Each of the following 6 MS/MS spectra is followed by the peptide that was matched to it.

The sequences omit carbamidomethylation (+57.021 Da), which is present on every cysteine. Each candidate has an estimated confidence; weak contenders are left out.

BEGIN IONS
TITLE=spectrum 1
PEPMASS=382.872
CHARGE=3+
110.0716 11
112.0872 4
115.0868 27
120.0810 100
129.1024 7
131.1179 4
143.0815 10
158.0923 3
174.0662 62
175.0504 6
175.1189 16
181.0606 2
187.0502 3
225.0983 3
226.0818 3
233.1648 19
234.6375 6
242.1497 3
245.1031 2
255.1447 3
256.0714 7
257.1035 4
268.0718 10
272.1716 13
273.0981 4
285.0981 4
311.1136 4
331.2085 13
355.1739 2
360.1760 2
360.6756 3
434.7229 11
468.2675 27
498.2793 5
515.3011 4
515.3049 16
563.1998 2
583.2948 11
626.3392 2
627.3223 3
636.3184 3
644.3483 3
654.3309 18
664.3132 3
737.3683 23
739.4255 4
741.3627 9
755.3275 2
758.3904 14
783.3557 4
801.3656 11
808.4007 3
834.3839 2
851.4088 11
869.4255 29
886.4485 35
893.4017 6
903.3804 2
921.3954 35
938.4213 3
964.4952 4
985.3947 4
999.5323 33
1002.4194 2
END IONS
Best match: FLQNESRPR [99%]
Modified residues: none
Backbone bonds with an ion: 7 of 8
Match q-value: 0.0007
Measured neutral mass: 1145.594 Da
Annotated peaks: F immonium (120.0810) | y7 (886.4485) | y8 (999.5323) | y7-NH3 (869.4255) | a2 (233.1648) | y1 (175.1189) | y4 (515.3049) | y6 (758.3904) | y2 (272.1716) | y7-H2O^2 (434.7229) | y6-NH3 (741.3627) | y4-NH3 (498.2793) | R-NH3 immonium (112.0872) | y5-NH3 (627.3223) | y5 (644.3483) | y2-NH3 (255.1447) | internal LQ (242.1497) | y1-NH3 (158.0923) | y5-H2O (626.3392)

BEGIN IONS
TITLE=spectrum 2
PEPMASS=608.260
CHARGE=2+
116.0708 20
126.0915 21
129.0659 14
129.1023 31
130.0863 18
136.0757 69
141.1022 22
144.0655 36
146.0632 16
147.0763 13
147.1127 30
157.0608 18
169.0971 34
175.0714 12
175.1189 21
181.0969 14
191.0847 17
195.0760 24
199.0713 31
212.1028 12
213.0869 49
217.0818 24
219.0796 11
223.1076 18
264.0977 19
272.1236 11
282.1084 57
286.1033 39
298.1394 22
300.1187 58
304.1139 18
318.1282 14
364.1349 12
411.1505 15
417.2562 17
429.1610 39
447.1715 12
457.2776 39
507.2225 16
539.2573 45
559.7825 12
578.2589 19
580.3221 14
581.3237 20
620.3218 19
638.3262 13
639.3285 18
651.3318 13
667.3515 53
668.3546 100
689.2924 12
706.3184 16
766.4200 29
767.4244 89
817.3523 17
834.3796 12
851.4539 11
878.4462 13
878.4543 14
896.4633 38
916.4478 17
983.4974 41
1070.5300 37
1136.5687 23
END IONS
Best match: MSYQQACAEK [90%]
Modified residues: only the fixed ones
Backbone bonds with an ion: 6 of 9
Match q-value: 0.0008
Measured neutral mass: 1214.505 Da
Annotated peaks: Y immonium (136.0757) | y1-H2O (129.1023) | y1 (147.1127) | y5 (578.2589) | y1-NH3 (130.0863) | y7-NH3 (817.3523) | a2 (191.0847) | y4 (507.2225) | y6 (706.3184) | y7 (834.3796) | y6-NH3 (689.2924) | b3-H2O (364.1349) | b2 (219.0796)

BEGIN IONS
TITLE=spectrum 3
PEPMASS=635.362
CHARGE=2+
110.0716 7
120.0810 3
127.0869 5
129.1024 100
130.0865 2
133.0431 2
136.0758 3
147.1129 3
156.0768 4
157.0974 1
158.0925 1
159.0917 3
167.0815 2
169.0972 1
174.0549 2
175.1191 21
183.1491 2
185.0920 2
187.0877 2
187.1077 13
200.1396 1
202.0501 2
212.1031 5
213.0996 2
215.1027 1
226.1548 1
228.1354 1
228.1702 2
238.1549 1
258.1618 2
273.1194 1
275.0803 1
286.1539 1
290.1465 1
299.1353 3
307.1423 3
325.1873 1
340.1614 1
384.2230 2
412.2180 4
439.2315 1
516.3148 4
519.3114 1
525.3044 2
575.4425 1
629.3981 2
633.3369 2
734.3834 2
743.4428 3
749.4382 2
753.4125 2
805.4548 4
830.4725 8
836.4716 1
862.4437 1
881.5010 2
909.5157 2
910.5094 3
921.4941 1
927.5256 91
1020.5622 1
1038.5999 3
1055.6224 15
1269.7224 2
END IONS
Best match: DVKPSNILLDR [99%]
Modified residues: none
Backbone bonds with an ion: 8 of 10
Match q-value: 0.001
Measured neutral mass: 1268.709 Da
Annotated peaks: y8 (927.5256) | y1 (175.1191) | y9 (1055.6224) | a2 (187.1077) | y7 (830.4725) | y4 (516.3148) | internal PSNI (412.2180) | y6 (743.4428) | y9-NH3 (1038.5999) | internal PSN (299.1353) | y8-H2O (909.5157) | internal PSNIL (525.3044) | y5 (629.3981) | internal VK (228.1702) | internal PS (185.0920) | p (1269.7224) | internal PS-H2O (167.0815) | y2 (290.1465) | internal PS-CO (157.0974) | internal KP (226.1548) | internal NI (228.1354) | y1-NH3 (158.0925) | internal NI-CO (200.1396) | y9-H2O^2 (519.3114) | b3-H2O (325.1873) | y2-NH3 (273.1194) | b2 (215.1027)

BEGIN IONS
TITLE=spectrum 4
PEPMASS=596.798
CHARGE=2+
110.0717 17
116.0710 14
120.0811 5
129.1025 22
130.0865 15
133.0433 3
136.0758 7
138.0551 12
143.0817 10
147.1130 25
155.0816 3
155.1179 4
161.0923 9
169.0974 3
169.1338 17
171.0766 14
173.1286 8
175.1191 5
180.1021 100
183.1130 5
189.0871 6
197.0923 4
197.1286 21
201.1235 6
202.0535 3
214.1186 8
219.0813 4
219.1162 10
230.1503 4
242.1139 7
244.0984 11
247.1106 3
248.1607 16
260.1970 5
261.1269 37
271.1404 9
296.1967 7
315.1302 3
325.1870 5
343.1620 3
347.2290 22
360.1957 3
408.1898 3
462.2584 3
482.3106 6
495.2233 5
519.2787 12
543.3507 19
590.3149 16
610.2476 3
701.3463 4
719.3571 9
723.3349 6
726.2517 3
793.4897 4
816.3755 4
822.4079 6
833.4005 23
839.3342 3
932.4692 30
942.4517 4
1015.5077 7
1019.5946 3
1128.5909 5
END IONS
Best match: LM(+15.99)VNEAGDSLK [99%]
Modified residues: oxidation on M2
Backbone bonds with an ion: 9 of 10
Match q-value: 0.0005
Measured neutral mass: 1191.581 Da
Annotated peaks: b2 (261.1269) | y9 (932.4692) | y1 (147.1130) | y8 (833.4005) | y3 (347.2290) | y1-H2O (129.1025) | b2-CH4SO (197.1286) | y6 (590.3149) | y1-NH3 (130.0865) | y5 (519.2787) | y7 (719.3571) | b3-CH4SO (296.1967) | y10-CH4SO (1015.5077) | y2 (260.1970) | y7-H2O (701.3463) | y8-NH3 (816.3755) | b3 (360.1957) | y4 (462.2584) | internal NEA (315.1302) | internal VNE (343.1620)

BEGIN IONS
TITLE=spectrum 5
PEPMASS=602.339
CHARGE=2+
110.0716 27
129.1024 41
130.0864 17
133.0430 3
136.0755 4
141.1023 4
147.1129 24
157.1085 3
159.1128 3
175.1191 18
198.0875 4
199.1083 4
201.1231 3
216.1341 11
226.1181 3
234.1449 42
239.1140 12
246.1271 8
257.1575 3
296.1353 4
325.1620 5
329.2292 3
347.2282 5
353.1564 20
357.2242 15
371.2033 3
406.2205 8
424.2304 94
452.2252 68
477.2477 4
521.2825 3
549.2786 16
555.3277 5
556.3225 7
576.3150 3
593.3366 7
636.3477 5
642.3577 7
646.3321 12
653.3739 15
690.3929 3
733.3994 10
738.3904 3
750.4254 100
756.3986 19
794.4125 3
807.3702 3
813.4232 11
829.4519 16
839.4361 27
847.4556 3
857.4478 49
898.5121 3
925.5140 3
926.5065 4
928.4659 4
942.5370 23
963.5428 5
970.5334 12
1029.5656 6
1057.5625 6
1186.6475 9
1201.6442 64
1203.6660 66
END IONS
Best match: RTVPTSNTISK [99%]
Modified residues: none
Backbone bonds with an ion: 7 of 10
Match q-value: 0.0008
Measured neutral mass: 1202.663 Da
Annotated peaks: y8^2 (424.2304) | p (1203.6660) | b8 (857.4478) | y2 (234.1449) | y1-H2O (129.1024) | b8-H2O (839.4361) | y1 (147.1129) | a9 (942.5370) | b7 (756.3986) | y1-NH3 (130.0864) | a8 (829.4519) | b3 (357.2242) | b9 (970.5334) | y2-H2O (216.1341) | p-H2O^2 (593.3366) | b6 (642.3577) | b10 (1057.5625) | y10-H2O (1029.5656) | b5 (555.3277) | y3 (347.2282) | a3 (329.2292) | b7-H2O (738.3904) | y8 (847.4556)

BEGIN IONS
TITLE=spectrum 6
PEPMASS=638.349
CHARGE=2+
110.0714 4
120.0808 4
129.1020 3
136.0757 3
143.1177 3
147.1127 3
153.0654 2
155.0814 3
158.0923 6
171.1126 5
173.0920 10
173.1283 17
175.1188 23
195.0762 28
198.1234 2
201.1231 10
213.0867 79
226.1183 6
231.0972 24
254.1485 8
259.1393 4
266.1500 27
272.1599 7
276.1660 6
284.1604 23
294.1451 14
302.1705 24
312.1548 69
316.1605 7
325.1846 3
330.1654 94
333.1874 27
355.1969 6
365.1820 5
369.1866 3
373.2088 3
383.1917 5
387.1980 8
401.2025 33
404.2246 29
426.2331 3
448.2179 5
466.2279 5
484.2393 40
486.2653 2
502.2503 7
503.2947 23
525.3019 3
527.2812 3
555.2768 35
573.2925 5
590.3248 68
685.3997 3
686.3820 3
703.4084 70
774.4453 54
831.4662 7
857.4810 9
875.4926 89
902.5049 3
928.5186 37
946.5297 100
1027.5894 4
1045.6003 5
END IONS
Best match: (+42.01)-STVATALSVAGTR [99%]
Modified residues: acetylation on the N-terminus
Backbone bonds with an ion: 11 of 12
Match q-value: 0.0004
Measured neutral mass: 1274.683 Da
Annotated peaks: y10 (946.5297) | b3 (330.1654) | y9 (875.4926) | b2-H2O (213.0867) | y7 (703.4084) | b3-H2O (312.1548) | y6 (590.3248) | y8 (774.4453) | b5-H2O (484.2393) | y10-H2O (928.5186) | b6-H2O (555.2768) | b4 (401.2025) | y4 (404.2246) | y3 (333.1874) | a3 (302.1705) | b2 (231.0972) | y5 (503.2947) | y1 (175.1188) | internal TV-CO (173.1283) | internal AT (173.0920) | internal TV (201.1231) | y9-H2O (857.4810) | y4-NH3 (387.1980) | internal TVA-H2O (254.1485) | y3-NH3 (316.1605) | internal TVA (272.1599) | b5 (502.2503) | y1-NH3 (158.0923) | y2 (276.1660) | b6 (573.2925) | y11 (1045.6003) | internal VA (171.1126) | b4-H2O (383.1917) | y11-H2O (1027.5894) | y2-NH3 (259.1393) | a4 (373.2088) | internal VA-CO (143.1177) | internal AT-H2O (155.0814) | y7-H2O (685.3997) | y5-NH3 (486.2653)

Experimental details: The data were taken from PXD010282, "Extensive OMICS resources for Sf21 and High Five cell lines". Species listed for the study: Spodoptera frugiperda and Trichoplusia ni. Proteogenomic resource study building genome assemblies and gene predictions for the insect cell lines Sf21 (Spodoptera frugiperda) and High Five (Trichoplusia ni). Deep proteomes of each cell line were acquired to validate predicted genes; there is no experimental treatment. For digestion, trypsin was used. These are deconvoluted peaks, so an ion of higher charge, the precursor included, can appear at its 1+ m/z.